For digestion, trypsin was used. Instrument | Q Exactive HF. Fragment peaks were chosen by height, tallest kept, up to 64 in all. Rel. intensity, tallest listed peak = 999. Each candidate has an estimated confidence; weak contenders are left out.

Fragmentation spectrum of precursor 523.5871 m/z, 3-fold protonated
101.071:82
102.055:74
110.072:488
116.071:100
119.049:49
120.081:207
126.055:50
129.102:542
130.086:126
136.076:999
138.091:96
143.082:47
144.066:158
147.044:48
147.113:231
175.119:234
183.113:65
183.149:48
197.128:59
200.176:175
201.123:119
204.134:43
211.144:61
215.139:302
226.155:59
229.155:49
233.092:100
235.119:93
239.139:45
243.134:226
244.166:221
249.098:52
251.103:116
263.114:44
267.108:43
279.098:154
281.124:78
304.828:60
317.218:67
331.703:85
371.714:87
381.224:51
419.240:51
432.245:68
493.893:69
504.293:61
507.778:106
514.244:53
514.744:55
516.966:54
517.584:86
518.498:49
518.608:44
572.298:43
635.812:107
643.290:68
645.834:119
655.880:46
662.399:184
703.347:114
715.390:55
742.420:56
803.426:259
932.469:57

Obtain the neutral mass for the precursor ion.
With 1.00728 as the proton mass, (m/z − 1.00728) × 3 = 1567.739 Da.

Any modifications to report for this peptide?
No, none to report.

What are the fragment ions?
[(102.055, "imm(E)"), (110.072, "imm(H)"), (120.081, "imm(F)"), (129.102, "y1-18"), (130.086, "y1-17"), (136.076, "imm(Y)"), (147.113, "y1"), (183.149, "int PL-28"), (211.144, "int PL"), (226.155, "y2-18"), (235.119, "int HP"), (244.166, "y2"), (249.098, "int EH-18"), (251.103, "a2"), (267.108, "int EH"), (279.098, "b2"), (331.703, "y6^2"), (381.224, "y3"), (419.240, "int PLAH"), (507.778, "y9^2"), (517.584, "parent-18^3"), (572.298, "y10^2"), (645.834, "y11^2"), (662.399, "y6"), (703.347, "y12^2")]

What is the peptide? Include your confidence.
YDFEHNTPLAHPK
Confidence: 99%

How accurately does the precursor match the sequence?
The error is -1.6 ppm, given a calculated m/z of 523.5879.

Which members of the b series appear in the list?
b2.

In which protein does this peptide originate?
Uncharacterized protein YjcM (yjcM, O31635), residues 57 to 69.